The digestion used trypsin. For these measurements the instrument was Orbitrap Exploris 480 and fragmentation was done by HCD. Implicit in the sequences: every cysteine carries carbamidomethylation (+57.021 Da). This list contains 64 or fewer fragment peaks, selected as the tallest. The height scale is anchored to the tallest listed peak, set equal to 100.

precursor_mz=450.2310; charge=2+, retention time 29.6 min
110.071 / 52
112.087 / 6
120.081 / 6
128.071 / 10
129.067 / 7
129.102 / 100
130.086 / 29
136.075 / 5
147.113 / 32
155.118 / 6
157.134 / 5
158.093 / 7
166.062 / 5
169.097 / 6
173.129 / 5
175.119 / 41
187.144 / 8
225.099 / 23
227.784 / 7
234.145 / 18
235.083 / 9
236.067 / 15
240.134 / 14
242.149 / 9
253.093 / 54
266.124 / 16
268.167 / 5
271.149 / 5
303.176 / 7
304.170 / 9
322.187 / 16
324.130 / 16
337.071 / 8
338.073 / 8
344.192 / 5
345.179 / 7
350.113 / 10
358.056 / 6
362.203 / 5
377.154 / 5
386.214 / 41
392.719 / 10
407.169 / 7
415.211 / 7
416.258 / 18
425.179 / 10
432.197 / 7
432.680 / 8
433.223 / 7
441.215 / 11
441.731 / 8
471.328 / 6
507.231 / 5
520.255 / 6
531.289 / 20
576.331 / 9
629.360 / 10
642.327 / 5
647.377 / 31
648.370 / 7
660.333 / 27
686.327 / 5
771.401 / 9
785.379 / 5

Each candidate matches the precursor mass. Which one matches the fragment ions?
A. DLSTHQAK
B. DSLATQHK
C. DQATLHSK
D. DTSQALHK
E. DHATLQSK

(E)

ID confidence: 0.99
Fragment annotation: 110.07 -> immonium H, 129.10 -> y1-H2O, 130.09 -> y1-NH3, 147.11 -> y1, 225.10 -> a2, 234.15 -> y2, 235.08 -> b2-H2O, 253.09 -> b2, 324.13 -> b3, 344.19 -> y3-H2O, 345.18 -> y3-NH3, 362.20 -> y3, 392.72 -> y7++, 407.17 -> b4-H2O, 425.18 -> b4, 520.26 -> b5-H2O, 576.33 -> y5, 629.36 -> y6-H2O, 647.38 -> y6